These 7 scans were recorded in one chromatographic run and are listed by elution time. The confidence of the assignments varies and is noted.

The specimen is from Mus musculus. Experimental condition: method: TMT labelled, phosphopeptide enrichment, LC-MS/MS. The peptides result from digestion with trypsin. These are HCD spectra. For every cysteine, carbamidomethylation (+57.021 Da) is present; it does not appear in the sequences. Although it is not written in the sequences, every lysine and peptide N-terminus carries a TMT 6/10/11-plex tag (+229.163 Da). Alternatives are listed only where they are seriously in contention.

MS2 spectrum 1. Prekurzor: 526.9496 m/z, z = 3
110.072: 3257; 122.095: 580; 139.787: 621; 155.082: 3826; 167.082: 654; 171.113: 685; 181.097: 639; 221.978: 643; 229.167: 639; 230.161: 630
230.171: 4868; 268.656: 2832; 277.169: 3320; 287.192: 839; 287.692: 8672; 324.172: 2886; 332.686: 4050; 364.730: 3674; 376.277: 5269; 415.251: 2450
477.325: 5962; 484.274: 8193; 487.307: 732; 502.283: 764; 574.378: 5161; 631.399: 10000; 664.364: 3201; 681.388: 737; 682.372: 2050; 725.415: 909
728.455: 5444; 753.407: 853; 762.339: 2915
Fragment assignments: y1 376.277 | y2 477.325 | y3 574.378 | y3++ 287.692 | y4 631.399 | y5 728.455 | y5++ 364.730 | b1 287.192 | b2 415.251 | y2-H2O++ 230.161 | b3-H3PO4 484.274 | b5-H3PO4 682.372 | b5-H2O 762.339 | b6-H3PO4 753.407 | int PG 155.082 | tag ion 230.171
Best hit: GQS(+79.97)PTAPGPTK
ID confidence: secure
Error: +3.1 ppm
Backbone bonds with an ion: 7 of 10
Order not fixed by the main ion series: S3-A6

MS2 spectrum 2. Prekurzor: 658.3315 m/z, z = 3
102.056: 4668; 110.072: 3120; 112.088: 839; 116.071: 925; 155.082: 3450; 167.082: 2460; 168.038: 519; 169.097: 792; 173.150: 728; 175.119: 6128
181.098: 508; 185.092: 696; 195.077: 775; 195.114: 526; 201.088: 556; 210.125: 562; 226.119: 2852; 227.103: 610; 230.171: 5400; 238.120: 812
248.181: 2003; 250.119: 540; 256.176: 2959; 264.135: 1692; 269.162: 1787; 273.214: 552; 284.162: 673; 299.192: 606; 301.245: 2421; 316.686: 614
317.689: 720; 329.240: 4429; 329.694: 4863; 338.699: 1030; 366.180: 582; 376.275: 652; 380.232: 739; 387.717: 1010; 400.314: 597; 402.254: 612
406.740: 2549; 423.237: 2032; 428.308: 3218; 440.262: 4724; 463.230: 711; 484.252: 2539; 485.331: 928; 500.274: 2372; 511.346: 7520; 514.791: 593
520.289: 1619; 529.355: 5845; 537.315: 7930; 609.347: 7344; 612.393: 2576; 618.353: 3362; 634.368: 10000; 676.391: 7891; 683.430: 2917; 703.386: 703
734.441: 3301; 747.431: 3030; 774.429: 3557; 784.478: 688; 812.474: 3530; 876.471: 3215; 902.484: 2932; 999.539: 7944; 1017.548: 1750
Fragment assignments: y1 175.119 | y4 440.262 | y5 537.315 | y5++ 269.162 | y6 634.368 | y6++ 317.689 | b1 329.240 | b2 428.308 | b3 529.355 | b4 676.391 | b5 747.431 | b6 876.471 | y4-NH3 423.237 | y5-NH3 520.289 | y7-H3PO4 703.386 | y8-H3PO4 774.429 | y8-H3PO4++ 387.717 | y10-H3PO4 902.484 | y11-H3PO4 999.539 | y11-H3PO4++ 500.274 | b3-H2O 511.346 | b4-CH4SO 612.393 | b5-CH4SO 683.430 | b6-CH4SO 812.474 | a1 301.245 | a2 400.314 | int PG 155.082 | int PA 169.097 | int PP 195.114 | int AE 201.088 | int PGA 226.119 | int EP 227.103 | immonium E 102.056 | immonium R-NH3 112.088 | tag ion 230.171
Best hit: VVTM(+15.99)AEPGAAS(+79.97)PPPPAR
ID confidence: secure
Error: +1.8 ppm
Backbone bonds with an ion: 10 of 16
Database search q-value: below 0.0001
Order not fixed by the main ion series: P7-S11, P14-A16

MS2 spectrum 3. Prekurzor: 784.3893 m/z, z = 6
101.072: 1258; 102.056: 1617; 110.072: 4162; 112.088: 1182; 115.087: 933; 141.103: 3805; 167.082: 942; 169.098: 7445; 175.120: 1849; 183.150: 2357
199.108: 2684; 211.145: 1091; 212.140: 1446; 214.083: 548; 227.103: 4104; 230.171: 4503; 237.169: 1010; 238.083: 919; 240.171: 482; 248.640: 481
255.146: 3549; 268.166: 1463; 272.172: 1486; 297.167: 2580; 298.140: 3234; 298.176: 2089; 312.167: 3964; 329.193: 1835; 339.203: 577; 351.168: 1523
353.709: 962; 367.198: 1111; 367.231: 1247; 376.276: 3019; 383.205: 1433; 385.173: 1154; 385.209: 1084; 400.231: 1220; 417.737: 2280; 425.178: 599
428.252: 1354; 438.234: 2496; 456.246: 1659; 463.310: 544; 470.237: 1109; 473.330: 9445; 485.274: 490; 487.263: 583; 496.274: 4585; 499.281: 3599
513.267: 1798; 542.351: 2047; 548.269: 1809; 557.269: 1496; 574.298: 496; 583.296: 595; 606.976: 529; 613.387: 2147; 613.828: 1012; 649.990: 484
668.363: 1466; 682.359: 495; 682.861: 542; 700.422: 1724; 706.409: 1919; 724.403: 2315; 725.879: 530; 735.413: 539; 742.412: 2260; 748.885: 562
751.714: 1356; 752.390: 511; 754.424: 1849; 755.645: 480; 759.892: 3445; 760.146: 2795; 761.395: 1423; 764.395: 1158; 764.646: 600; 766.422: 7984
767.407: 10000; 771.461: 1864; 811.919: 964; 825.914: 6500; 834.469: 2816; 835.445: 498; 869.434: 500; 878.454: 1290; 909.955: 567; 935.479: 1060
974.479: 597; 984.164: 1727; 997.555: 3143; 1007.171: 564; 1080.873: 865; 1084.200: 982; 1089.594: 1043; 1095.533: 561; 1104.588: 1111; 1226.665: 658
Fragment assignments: y1 376.276 | y2 473.330 | y2++ 237.169 | y6 869.434 | y8 1095.533 | y8++ 548.269 | b1 367.231 | b2 496.274 | b2++ 248.640 | b3++ 297.167 | b4 706.409 | b4++ 353.709 | b5 834.469 | b5++ 417.737 | b8 1089.594 | b9++ 613.828 | b10++ 682.359 | b11++ 725.879 | b12++ 761.395 | b13++ 825.914 | b14+++ 583.296 | b15++ 909.955 | b15+++ 606.976 | b16++ 974.479 | b16+++ 649.990 | b20+++ 835.445 | b21+++ 878.454 | b24+++ 984.164 | y3-H3PO4 542.351 | y4-H3PO4 613.387 | y5-H3PO4 700.422 | y6-H3PO4 771.461 | y8-H3PO4 997.555 | y8-H3PO4++ 499.281 | y18-H3PO4++ 935.479 | b12-H2O++ 752.390 | int PAV 268.166 | int AEP 298.140 | int PLQ 339.203 | int SAEP 385.173 | int HSAE 425.178 | immonium Q 101.072 | immonium E 102.056 | immonium H 110.072 | tag ion 230.171 | b10++ iso1 682.861
Best hit: HEPLQPSAHHSAEPAEAGKAETSESSGSAPAVPEASAS(+79.97)PK
ID confidence: secure
Error: -0.9 ppm
Backbone bonds with an ion: 21 of 39
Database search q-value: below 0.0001
Order not fixed by the main ion series: P6-A8, A17-A20, T22-E24, S25-V32, P33-E34, A35-S38

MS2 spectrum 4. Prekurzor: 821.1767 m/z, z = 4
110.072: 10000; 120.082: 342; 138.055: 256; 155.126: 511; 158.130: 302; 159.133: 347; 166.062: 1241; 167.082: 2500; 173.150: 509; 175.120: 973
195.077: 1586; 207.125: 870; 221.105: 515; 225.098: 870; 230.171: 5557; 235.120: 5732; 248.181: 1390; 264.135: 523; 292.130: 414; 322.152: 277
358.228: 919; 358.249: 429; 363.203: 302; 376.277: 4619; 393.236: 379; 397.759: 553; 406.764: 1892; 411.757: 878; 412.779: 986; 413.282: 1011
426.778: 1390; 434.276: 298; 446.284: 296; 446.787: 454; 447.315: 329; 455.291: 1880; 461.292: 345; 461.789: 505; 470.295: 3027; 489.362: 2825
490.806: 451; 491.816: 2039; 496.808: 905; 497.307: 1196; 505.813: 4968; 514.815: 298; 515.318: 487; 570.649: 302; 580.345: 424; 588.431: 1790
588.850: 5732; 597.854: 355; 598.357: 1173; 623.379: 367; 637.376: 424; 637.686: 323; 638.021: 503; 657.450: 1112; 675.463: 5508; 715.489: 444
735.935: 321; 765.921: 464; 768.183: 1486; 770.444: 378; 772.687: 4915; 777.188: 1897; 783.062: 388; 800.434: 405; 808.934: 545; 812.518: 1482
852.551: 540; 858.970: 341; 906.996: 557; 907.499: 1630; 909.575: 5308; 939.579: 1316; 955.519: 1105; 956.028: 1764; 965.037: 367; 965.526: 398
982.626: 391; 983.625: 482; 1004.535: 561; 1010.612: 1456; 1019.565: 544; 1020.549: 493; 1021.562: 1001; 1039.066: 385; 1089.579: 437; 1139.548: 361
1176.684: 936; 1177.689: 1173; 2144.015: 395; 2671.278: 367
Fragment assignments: y1 376.277 | y2 489.362 | y3 588.431 | y4 675.463 | y5 812.518 | y5++ 406.764 | y6 909.575 | y6++ 455.291 | b1 358.228 | b2 715.489 | b2++ 358.249 | b3 852.551 | b3++ 426.778 | b4 939.579 | b4++ 470.295 | b5 1010.612 | b5++ 505.813 | y4-H2O 657.450 | y5-H2O++ 397.759 | y6-H2O++ 446.284 | y7-H2O++ 514.815 | y13-H3PO4++ 808.934 | y15-H3PO4++ 906.996 | y16-H3PO4++ 955.519 | b4-H2O++ 461.292 | b5-H2O++ 496.808 | b7-H3PO4 1176.684 | b7-H3PO4++ 588.850 | b8-H3PO4++ 637.376 | a5 982.626 | int HP-CO 207.125 | int HS 225.098 | int HP 235.120 | int PHS 322.152 | immonium H 110.072 | tag ion 230.171 | y16-H3PO4++ iso1 956.028 | a5 iso1 983.625 | b7-H3PO4 iso1 1177.689
Best hit: QKHSAPS(+79.97)PPVS(+79.97)VGSEEHPHSVLK
ID confidence: uncertain
Next best: QKHSAPS(+79.97)PPVSVGS(+79.97)EEHPHSVLK (uncertain)
Too few site-determining ions to place the modification firmly.

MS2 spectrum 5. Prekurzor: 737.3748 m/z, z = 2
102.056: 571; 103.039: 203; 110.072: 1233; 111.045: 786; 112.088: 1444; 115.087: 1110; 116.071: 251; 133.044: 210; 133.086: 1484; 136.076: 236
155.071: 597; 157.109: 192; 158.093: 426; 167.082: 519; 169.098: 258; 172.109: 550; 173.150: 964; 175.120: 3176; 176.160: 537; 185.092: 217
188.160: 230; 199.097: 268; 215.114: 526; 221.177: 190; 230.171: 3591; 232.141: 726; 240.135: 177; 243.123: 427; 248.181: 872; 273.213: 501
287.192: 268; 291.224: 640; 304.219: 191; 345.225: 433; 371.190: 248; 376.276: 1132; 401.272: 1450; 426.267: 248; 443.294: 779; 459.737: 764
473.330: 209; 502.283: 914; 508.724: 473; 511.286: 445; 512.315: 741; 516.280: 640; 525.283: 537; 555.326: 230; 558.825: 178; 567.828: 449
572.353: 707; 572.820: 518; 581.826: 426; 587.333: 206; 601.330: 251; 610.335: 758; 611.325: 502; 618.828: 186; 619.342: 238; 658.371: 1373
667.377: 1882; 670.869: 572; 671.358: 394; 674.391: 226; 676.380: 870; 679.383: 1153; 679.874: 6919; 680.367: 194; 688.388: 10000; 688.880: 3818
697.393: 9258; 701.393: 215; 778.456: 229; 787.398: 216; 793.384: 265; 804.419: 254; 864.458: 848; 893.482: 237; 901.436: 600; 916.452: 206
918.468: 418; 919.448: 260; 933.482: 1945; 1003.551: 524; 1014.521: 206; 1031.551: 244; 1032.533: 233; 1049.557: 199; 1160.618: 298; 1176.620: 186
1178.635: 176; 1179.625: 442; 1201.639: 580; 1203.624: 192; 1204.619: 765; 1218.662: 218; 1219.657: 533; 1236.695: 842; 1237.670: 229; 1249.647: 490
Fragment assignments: y1 175.120 | y2 232.141 | y3 345.225 | y5 572.353 | y6 701.393 | y7 864.458 | b1 287.192 | b2 443.294 | b6++ 508.724 | y1-H2O 157.109 | y1-NH3 158.093 | y2-NH3 215.114 | y5-NH3 555.326 | y8-H3PO4 933.482 | b2-NH3 426.267 | b3-H3PO4 512.315 | b5-H3PO4 804.419 | b6-H3PO4 918.468 | b6-H3PO4++ 459.737 | b7-H3PO4 1031.551 | b7-H3PO4++ 516.280 | b8-H3PO4++ 572.820 | b9-H3PO4++ 601.330 | parent-H3PO4++ 688.388 | immonium E 102.056 | immonium R-NH3 112.088 | immonium Y 136.076 | tag ion 230.171
Best hit: GRS(+79.97)YENLLGR
ID confidence: secure
Error: +0.7 ppm
Backbone bonds with an ion: 9 of 9
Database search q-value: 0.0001
Order not fixed by the main ion series: none

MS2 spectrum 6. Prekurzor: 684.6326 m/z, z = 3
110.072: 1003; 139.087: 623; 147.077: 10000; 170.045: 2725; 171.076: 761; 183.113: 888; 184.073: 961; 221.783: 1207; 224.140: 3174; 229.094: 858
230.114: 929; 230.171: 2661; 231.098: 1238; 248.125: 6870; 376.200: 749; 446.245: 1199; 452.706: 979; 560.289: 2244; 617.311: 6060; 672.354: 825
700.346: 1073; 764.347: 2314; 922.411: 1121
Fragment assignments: y1 147.077 | y2 248.125 | b2 446.245 | b3 560.289 | b4 617.311 | b5 764.347 | b7 922.411 | y2-H2O 230.114 | y2-NH3 231.098 | b5-CH4SO 700.346 | int NN 229.094 | tag ion 230.171
Best hit: SENGM(+15.99)TGSTSS(+79.97)LNNVTQ
ID confidence: outside chance
Next best: SENGM(+15.99)TGS(+79.97)TSSLNNVTQ (outside chance); SENGM(+15.99)TGSTS(+79.97)SLNNVTQ (outside chance); SENGM(+15.99)TGST(+79.97)SSLNNVTQ (outside chance)
Too few site-determining ions to place the modification firmly.

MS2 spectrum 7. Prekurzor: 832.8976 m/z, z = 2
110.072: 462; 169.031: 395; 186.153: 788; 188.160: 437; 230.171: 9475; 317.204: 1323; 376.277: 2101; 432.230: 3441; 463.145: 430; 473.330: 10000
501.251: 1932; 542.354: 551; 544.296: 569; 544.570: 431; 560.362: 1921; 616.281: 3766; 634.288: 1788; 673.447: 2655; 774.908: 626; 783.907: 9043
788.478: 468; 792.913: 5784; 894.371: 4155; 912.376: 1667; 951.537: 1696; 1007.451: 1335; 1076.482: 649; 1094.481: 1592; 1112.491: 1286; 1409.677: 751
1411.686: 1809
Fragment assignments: y1 376.277 | y2 473.330 | y3 560.362 | y4 673.447 | y5 788.478 | y6 951.537 | b1 317.204 | b2 432.230 | y3-H2O 542.354 | b3-H3PO4 501.251 | b4-H3PO4 616.281 | b6-H3PO4 894.371 | b7-H3PO4 1007.451 | b8-H3PO4 1094.481 | parent-H3PO4++ 783.907 | tag ion 230.171
Best hit: SDS(+79.97)DYDLSPK
ID confidence: secure
Error: +3.5 ppm
Backbone bonds with an ion: 8 of 9
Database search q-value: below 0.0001
Order not fixed by the main ion series: S3-D4